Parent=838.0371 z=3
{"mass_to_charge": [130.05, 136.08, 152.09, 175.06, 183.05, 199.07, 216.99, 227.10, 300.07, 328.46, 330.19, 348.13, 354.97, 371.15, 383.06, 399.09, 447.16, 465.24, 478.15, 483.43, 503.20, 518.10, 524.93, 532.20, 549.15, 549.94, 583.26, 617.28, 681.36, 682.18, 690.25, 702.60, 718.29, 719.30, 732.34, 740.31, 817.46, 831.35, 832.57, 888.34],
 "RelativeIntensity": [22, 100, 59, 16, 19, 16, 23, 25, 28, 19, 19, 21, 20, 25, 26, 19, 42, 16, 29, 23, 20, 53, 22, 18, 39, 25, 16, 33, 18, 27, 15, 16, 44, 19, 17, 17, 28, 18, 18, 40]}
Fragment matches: none made
First choice: no peptide assigned
Neutral mass: 2511.089 Da

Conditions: Sample species: Mus musculus. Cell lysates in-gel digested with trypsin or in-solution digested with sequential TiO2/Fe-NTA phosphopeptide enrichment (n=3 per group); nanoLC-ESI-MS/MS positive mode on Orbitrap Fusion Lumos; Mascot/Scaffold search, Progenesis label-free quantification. Recorded for this sample: material: endothelial cells; extract: phosphopeptide enrichment, TiO2. Acquired on Orbitrap Fusion Lumos. Fragment m/z values are accurate only to about 0.5.